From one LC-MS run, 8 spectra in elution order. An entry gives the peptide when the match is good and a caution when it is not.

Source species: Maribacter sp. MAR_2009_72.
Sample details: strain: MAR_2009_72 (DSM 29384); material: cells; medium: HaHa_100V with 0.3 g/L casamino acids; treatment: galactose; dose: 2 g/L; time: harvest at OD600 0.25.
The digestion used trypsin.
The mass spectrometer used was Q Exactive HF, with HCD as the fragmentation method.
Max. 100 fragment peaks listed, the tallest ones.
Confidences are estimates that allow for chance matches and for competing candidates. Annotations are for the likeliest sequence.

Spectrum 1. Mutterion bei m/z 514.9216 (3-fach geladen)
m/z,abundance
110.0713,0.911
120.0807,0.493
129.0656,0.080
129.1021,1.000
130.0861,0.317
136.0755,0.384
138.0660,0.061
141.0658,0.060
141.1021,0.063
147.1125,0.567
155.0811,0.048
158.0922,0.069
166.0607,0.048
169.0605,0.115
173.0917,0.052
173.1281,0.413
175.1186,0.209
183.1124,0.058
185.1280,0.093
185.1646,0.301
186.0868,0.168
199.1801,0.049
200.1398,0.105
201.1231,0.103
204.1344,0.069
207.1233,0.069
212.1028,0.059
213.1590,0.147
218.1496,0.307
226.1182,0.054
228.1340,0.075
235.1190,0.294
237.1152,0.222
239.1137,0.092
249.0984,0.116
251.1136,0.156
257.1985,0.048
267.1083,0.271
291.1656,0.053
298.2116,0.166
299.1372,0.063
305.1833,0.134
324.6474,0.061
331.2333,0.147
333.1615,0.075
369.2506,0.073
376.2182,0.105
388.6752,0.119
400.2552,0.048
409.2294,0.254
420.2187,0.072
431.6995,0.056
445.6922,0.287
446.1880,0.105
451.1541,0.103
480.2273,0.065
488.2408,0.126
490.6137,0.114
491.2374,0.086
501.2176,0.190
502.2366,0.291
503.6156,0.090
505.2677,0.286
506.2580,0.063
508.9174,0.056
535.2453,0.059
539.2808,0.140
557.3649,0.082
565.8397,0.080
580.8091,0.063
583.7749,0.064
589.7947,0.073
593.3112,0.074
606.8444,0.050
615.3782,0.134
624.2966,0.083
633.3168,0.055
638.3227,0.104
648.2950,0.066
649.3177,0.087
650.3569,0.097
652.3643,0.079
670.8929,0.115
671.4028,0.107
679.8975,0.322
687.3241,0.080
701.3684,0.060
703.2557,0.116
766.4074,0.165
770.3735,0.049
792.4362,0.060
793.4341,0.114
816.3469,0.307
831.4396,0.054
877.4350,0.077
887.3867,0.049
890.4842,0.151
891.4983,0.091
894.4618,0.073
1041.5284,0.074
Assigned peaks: 147.1125 is y1 +K, 218.1496 is y2 +A, 305.1833 is y3 +S, 376.2182 is y4 +A, 539.2808 is y5 +Y, 652.3643 is y6 +L, 766.4074 is y7 +N, 894.4618 is y8 +Q, 1041.5284 is y9 +F, 589.7947 is y10²⁺ +H, 638.3227 is y11²⁺ +P, 267.1083 is b2 +HE, 501.2176 is b4 +PH, 251.1136 is b4²⁺, 648.2950 is b5 +F, 324.6474 is b5²⁺, 388.6752 is b6²⁺ +Q, 445.6922 is b7²⁺ +N, 502.2366 is b8²⁺ +L, 583.7749 is b9²⁺ +Y, 129.1021 is y1-H2O, 130.0861 is y1-NH3, 200.1398 is y2-H2O, 201.1231 is y2-NH3, 877.4350 is y8-NH3, 249.0984 is b2-H2O, 239.1137 is a2, 508.9174 is p-NH3³⁺, 207.1233 is int. PH-CO, 228.1340 is int. NL, 235.1190 is int. PH, 110.0713 is H immonium, 120.0807 is F immonium, 136.0755 is Y immonium
Ranked matches:
  HEPHFQNLYASAK isolated at M+1, near certain
Matched intensity: 51% | Cleavages seen: 11 of 12 | Stretches of unproven order: H1-E2

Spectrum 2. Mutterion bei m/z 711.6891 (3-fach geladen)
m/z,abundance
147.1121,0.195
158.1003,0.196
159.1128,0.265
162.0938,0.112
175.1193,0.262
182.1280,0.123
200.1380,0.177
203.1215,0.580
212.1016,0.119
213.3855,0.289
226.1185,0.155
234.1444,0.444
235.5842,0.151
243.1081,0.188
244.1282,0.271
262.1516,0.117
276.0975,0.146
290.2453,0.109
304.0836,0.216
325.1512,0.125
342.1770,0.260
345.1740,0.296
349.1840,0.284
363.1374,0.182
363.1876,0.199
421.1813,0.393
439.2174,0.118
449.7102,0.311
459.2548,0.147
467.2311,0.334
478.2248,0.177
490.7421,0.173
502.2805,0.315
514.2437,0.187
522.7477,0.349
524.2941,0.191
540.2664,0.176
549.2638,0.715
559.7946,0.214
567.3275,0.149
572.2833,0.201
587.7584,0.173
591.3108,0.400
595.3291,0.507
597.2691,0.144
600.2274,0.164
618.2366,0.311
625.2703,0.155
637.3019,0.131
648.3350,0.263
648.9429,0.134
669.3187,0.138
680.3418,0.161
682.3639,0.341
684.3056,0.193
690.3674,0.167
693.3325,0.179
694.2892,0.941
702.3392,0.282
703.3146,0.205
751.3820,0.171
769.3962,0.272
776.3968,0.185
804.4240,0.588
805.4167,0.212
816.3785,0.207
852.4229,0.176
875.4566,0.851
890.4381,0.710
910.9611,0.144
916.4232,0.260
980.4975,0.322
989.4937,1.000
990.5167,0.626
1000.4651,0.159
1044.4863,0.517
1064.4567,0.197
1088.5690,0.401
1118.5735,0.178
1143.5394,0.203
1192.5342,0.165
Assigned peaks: 147.1121 is y1 +K, 234.1444 is y2 +S, 363.1876 is y3 +E, 549.2638 is y4 +W, 648.3350 is y5 +V, 776.3968 is y6 +Q, 890.4381 is y7 +N, 989.4937 is y8 +V, 1088.5690 is y9 +V, 524.2941 is b5, 595.3291 is b6 +A, 682.3639 is b7 +S, 769.3962 is b8 +S, 916.4232 is b9 +M(+15.99), 1044.4863 is b10 +Q, 522.7477 is b10²⁺, 1143.5394 is b11 +V, 572.2833 is b11²⁺, 345.1740 is y3-H2O, 751.3820 is b8-H2O, 449.7102 is b9-H2O²⁺, 514.2437 is b10-NH3²⁺, 342.1770 is int. VNQ
Ranked matches:
  RVGPNASSM(+15.99)QVVNQVWESK isolated at M+1, near certain
Matched intensity: 37% | Cleavages seen: 14 of 18 | Stretches of unproven order: R1-N5

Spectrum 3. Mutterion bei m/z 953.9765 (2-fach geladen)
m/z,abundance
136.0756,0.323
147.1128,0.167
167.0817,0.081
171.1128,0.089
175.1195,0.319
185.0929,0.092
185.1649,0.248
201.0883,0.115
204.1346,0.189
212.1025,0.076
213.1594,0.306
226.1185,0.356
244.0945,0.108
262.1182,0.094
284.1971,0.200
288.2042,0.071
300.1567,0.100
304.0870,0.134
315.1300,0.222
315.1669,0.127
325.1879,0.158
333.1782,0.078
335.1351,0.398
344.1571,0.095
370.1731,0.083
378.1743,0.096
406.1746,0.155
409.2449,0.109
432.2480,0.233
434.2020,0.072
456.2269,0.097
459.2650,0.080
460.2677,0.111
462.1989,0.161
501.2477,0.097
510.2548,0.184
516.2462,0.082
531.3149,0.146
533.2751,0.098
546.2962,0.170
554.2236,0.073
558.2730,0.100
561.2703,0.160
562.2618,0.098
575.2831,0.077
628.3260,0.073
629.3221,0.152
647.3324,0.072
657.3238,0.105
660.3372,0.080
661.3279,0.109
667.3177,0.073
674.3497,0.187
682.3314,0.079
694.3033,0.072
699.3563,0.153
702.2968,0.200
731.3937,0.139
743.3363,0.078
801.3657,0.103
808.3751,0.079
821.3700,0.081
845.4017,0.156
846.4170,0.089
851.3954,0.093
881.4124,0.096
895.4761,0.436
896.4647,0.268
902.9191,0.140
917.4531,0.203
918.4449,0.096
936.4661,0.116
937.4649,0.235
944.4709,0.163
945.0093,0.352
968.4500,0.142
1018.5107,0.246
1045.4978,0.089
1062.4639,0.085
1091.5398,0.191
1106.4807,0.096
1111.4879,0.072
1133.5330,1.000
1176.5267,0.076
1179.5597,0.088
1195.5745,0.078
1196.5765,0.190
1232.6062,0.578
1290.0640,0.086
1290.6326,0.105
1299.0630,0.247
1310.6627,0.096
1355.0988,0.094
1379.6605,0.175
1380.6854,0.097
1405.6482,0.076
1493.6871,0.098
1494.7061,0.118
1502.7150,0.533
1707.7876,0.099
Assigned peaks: 147.1128 is y1 +K, 204.1346 is y2 +G, 333.1782 is y3 +E, 432.2480 is y4 +V, 531.3149 is y5 +V, 731.3937 is y7 +AE, 846.4170 is y8 +D, 917.4531 is y9 +A, 1018.5107 is y10 +T, 1133.5330 is y11 +D, 1232.6062 is y12 +V, 1379.6605 is y13 +F, 1493.6871 is y14 +N, 213.1594 is b2 +LV, 284.1971 is b3 +A, 674.3497 is b6 +ENF, 315.1669 is y3-H2O, 501.2477 is y10-NH3²⁺, 558.2730 is y11-H2O²⁺, 510.2548 is b5-NH3, 657.3238 is b6-NH3, 185.1649 is a2, 944.4709 is p-H2O²⁺, 300.1567 is int. VAE, 315.1300 is int. AEN, 462.1989 is int. AENF
Ranked matches:
  LVAENFVDTADAEVVEGK isolated at M+1, near certain
Matched intensity: 35% | Cleavages seen: 15 of 17 | Stretches of unproven order: L1-V2, A12-E13

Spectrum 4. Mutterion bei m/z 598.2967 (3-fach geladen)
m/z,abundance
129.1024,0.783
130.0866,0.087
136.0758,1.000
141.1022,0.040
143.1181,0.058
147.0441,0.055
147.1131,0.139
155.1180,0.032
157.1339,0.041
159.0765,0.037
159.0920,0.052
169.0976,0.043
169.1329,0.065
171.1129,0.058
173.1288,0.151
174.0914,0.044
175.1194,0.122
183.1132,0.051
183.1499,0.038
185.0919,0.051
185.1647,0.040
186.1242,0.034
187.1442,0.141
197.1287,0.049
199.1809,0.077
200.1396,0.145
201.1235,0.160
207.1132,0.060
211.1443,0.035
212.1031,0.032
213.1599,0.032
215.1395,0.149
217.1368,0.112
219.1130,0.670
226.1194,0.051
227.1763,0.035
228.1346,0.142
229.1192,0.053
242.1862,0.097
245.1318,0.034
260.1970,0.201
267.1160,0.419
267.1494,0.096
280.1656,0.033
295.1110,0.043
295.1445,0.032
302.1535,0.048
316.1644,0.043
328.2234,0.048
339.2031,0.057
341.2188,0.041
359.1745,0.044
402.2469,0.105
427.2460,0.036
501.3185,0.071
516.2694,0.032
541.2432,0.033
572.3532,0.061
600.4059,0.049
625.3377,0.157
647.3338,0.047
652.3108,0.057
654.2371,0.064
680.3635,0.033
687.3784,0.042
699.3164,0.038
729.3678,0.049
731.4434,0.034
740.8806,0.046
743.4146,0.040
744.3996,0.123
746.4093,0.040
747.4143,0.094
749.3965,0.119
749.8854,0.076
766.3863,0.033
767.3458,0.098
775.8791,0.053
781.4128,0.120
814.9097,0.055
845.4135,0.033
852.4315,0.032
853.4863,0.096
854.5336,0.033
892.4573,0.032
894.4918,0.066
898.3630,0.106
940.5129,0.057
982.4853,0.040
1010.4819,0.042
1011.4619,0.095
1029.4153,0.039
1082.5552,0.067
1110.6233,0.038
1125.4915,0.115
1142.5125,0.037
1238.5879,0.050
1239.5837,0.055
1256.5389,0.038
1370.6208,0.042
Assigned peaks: 600.4059 is y5, 731.4434 is y6 +M, 1110.6233 is y9 +HEI, 749.3965 is y13²⁺, 814.9097 is y14²⁺ +M, 295.1110 is b2 +YM, 228.1346 is y2-H2O, 229.1192 is y2-NH3, 341.2188 is y3-H2O, 740.8806 is y13-NH3²⁺, 267.1160 is a2, 136.0758 is Y immonium
Ranked matches:
  YMDNGTHEIMLKLNL isolated at M+1, toss-up

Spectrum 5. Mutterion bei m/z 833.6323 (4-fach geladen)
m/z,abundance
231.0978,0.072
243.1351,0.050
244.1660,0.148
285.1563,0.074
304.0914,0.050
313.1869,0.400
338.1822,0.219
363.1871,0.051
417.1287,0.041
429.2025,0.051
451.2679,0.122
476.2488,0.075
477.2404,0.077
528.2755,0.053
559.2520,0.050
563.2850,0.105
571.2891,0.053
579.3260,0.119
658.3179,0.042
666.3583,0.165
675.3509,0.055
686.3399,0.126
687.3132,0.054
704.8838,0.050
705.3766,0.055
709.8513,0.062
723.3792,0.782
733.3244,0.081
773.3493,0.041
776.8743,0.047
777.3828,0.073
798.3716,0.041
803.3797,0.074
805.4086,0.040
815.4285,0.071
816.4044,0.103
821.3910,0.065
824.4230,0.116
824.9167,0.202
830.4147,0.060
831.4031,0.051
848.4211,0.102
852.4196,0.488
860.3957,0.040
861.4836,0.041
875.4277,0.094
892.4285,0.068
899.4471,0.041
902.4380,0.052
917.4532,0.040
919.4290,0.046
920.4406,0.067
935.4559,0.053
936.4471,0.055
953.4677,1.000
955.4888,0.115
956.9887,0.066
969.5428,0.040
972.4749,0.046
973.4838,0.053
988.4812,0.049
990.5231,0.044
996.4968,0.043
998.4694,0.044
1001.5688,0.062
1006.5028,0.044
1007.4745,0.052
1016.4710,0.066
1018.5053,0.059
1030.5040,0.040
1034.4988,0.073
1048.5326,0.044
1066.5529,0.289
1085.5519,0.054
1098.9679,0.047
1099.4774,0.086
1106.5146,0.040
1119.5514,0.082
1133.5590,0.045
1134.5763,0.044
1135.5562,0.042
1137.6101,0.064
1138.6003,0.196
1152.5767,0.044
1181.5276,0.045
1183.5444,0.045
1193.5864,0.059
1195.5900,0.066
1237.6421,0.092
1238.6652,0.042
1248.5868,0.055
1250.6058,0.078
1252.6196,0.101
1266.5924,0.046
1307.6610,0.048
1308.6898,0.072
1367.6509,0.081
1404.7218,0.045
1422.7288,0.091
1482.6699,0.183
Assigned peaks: 338.1822 is y2 +YR, 451.2679 is y3 +L, 579.3260 is y4 +Q, 666.3583 is y5 +S, 723.3792 is y6 +G, 852.4196 is y7 +E, 953.4677 is y8 +T, 477.2404 is y8²⁺, 1066.5529 is y9 +I, 1195.5900 is y10 +E, 1252.6196 is y11 +G, 1367.6509 is y12 +D, 1482.6699 is y13 +D, 1099.4774 is y21²⁺, 313.1869 is b3 +NVV, 476.2488 is b4 +Y, 563.2850 is b5 +S, 848.4211 is b8 +PST, 1034.4988 is b9 +W, 1133.5590 is b10 +V, 1248.5868 is b11 +D, 705.3766 is y6-H2O, 935.4559 is y8-H2O, 936.4471 is y8-NH3, 1048.5326 is y9-H2O, 733.3244 is y13-NH3²⁺, 830.4147 is b8-H2O, 1016.4710 is b9-H2O, 1006.5028 is a9, 231.0978 is int. TE, 243.1351 is int. EI, 417.1287 is int. DDGE, 571.2891 is int. PSTWV
Ranked matches:
  NVVYSPSTWVDAN(+0.98)GNGSVDDGEITEGSQLYR isolated at M+1, toss-up
  NVVYSPSTWVDANGN(+0.98)GSVDDGEITEGSQLYR isolated at M+1, toss-up

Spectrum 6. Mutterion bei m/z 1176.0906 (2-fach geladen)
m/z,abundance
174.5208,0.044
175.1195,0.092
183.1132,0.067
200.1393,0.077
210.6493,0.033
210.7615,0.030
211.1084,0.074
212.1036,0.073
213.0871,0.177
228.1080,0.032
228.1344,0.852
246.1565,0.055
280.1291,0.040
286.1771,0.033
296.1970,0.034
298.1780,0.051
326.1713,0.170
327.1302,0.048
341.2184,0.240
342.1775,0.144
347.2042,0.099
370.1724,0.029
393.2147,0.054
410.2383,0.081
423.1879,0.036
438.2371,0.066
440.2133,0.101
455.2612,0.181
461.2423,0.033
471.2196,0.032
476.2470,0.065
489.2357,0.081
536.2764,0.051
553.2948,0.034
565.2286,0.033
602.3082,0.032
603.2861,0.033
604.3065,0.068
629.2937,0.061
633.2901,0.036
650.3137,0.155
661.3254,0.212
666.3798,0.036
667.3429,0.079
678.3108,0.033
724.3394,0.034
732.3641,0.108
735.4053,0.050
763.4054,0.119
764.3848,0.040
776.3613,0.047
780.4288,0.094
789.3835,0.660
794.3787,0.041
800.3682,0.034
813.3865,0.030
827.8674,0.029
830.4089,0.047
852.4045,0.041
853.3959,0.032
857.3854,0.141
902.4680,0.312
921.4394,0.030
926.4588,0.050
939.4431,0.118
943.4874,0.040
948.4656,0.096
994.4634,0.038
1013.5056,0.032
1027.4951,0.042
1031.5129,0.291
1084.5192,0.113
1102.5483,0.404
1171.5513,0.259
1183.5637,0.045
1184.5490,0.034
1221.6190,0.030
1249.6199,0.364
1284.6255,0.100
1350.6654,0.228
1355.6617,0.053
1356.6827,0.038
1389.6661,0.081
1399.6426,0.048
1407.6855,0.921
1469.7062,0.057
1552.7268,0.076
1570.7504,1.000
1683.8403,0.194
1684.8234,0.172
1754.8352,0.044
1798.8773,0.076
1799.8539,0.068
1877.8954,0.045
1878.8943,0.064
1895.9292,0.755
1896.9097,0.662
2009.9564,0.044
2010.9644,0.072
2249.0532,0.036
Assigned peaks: 175.1195 is y1 +R, 246.1565 is y2 +A, 347.2042 is y3 +T, 476.2470 is y4 +E, 604.3065 is y5 +Q, 661.3254 is y6 +G, 732.3641 is y7 +A, 789.3835 is y8 +G, 902.4680 is y9 +I, 1031.5129 is y10 +E, 1102.5483 is y11 +A, 1249.6199 is y12 +F, 1350.6654 is y13 +T, 1407.6855 is y14 +G, 1570.7504 is y15 +Y, 1683.8403 is y16 +I, 1798.8773 is y17 +D, 1895.9292 is y18 +P, 948.4656 is y18²⁺, 2009.9564 is y19 +N, 228.1344 is b2 +IN, 341.2184 is b3 +L, 455.2612 is b4 +N, 667.3429 is b6 +PD, 780.4288 is b7 +I, 943.4874 is b8 +Y, 1013.5056 is y10-H2O, 1389.6661 is y14-H2O, 1552.7268 is y15-H2O, 1877.8954 is y18-H2O, 1878.8943 is y18-NH3, 211.1084 is b2-NH3, 438.2371 is b4-NH3, 650.3137 is b6-NH3, 763.4054 is b7-NH3, 926.4588 is b8-NH3, 200.1393 is a2, 212.1036 is int. NP, 213.0871 is int. PD, 326.1713 is int. PDI, 327.1302 is int. NPD, 342.1775 is int. NLN, 440.2133 is int. LNPD, 461.2423 is int. FAEI, 489.2357 is int. PDIY, 2010.9644 is y19 M+1
Ranked matches:
  INLNPDIYGTFAEIGAGQETAR isolated at M+1, near certain
Matched intensity: 73% | Cleavages seen: 20 of 21 | Stretches of unproven order: I1-N2

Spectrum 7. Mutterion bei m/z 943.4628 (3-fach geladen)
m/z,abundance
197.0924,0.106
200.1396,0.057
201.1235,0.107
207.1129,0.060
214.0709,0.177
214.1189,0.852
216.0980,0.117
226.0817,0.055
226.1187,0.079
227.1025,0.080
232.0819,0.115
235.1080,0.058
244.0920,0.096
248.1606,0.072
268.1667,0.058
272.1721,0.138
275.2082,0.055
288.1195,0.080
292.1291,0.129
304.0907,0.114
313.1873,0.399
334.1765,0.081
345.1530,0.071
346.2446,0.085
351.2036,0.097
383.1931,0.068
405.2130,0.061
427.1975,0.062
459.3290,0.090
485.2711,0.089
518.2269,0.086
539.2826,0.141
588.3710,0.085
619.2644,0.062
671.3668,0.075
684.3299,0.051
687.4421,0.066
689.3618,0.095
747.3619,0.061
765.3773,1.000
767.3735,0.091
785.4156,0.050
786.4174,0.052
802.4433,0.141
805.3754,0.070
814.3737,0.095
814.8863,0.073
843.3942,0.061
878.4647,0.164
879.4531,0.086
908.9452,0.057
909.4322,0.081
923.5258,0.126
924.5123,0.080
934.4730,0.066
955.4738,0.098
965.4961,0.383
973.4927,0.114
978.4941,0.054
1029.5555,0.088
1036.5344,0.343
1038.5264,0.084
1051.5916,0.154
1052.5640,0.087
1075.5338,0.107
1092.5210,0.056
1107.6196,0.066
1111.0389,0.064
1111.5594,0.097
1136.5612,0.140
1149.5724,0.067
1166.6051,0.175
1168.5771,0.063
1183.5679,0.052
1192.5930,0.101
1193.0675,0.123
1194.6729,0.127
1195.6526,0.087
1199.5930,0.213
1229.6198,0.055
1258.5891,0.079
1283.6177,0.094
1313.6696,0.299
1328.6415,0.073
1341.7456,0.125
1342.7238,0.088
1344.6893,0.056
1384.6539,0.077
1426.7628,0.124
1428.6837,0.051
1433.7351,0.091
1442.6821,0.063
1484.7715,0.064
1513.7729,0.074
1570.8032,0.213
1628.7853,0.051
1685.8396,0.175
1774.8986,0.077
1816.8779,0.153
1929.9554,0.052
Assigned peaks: 275.2082 is y2 +KK, 346.2446 is y3 +A, 459.3290 is y4 +I, 588.3710 is y5 +E, 687.4421 is y6 +V, 1051.5916 is y9 +SNY, 1166.6051 is y10 +D, 1313.6696 is y11 +F, 1426.7628 is y12 +L, 1513.7729 is y13 +S, 1570.8032 is y14 +G, 1685.8396 is y15 +D, 1816.8779 is y16 +M, 908.9452 is y16²⁺, 1929.9554 is y17 +L, 965.4961 is y17²⁺, 1075.5338 is y19²⁺ +GY, 1111.0389 is y20²⁺ +A, 1192.5930 is y21²⁺ +Y, 214.1189 is b2 +VN, 313.1873 is b3 +V, 1149.5724 is y10-NH3, 1183.5679 is y21-H2O²⁺, 197.0924 is b2-NH3, 427.1975 is b4-NH3, 292.1291 is int. YAG, 334.1765 is int. GYL, 405.2130 is int. AGYL
Ranked matches:
  VNVMYAGYLMDGSLFDSNYVEIAKK isolated at M+1, near certain
Matched intensity: 37% | Cleavages seen: 19 of 24 | Stretches of unproven order: V1-N2, G7-Y8, S17-Y19

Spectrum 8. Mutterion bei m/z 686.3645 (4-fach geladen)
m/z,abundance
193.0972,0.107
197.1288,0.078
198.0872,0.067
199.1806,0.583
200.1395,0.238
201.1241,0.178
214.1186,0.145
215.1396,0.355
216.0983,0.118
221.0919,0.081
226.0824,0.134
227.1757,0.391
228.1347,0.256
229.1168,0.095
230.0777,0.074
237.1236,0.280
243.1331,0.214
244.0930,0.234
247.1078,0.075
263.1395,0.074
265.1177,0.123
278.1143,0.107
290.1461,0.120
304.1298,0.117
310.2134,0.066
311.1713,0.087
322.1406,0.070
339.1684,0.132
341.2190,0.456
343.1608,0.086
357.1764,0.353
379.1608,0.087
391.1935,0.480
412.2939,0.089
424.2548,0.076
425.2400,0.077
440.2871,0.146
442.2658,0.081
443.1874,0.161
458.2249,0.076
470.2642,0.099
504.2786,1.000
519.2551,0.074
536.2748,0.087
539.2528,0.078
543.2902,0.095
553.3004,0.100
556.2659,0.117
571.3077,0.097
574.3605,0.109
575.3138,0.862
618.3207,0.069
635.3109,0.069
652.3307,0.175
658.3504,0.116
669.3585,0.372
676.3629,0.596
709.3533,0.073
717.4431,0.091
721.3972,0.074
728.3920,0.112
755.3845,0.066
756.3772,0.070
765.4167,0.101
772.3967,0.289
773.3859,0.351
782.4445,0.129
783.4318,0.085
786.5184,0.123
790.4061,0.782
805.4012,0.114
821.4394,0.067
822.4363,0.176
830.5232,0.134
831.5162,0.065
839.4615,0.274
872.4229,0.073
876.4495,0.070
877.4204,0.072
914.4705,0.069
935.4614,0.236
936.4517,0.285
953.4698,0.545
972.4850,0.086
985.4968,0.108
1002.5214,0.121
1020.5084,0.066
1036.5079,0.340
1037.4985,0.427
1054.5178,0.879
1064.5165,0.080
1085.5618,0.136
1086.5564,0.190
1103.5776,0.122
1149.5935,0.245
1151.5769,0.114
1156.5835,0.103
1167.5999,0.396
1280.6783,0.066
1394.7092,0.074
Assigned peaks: 290.1461 is y2 +DR, 391.1935 is y3 +T, 504.2786 is y4 +L, 575.3138 is y5 +A, 676.3629 is y6 +T, 790.4061 is y7 +N, 953.4698 is y8 +Y, 1054.5178 is y9 +T, 1167.5999 is y10 +L, 1280.6783 is y11 +L, 227.1757 is b2 +IL, 341.2190 is b3 +N, 440.2871 is b4 +V, 669.3585 is b6 +ND, 782.4445 is b7 +L, 839.4615 is b8 +G, 1002.5214 is b9 +Y, 1103.5776 is b10 +T, 658.3504 is y6-H2O, 772.3967 is y7-H2O, 773.3859 is y7-NH3, 935.4614 is y8-H2O, 936.4517 is y8-NH3, 1036.5079 is y9-H2O, 1037.4985 is y9-NH3, 1149.5935 is y10-H2O, 652.3307 is b6-NH3, 765.4167 is b7-NH3, 822.4363 is b8-NH3, 985.4968 is b9-NH3, 1085.5618 is b10-H2O, 1086.5564 is b10-NH3, 199.1806 is a2, 412.2939 is a4, 193.0972 is int. GY-CO, 197.1288 is int. TL-H2O, 198.0872 is int. NT-H2O, 200.1395 is int. LN-CO, 201.1241 is int. DL-CO, 214.1186 is int. NV, 215.1396 is int. TL, 216.0983 is int. NT, 221.0919 is int. GY, 226.0824 is int. EN-H2O, 228.1347 is int. LN, 229.1168 is int. DL, 230.0777 is int. ND, 237.1236 is int. YT-CO, 243.1331 is int. LE, 244.0930 is int. EN, 247.1078 is int. YT-H2O, 265.1177 is int. YT, 278.1143 is int. YN, 304.1298 is int. GYT-H2O, 322.1406 is int. GYT, 339.1684 is int. LEN-H2O, 343.1608 is int. NDL, 357.1764 is int. LEN, 379.1608 is int. TYN, 442.2658 is int. NLLT, 443.1874 is int. NVND, 458.2249 is int. TLEN, 470.2642 is int. LENL
Ranked matches:
  ILNVNDLGYTLENLLTYNTALTDR isolated at M+3, near certain
Matched intensity: 83% | Cleavages seen: 18 of 23 | Stretches of unproven order: N5-D6, L11-N13, D23-R24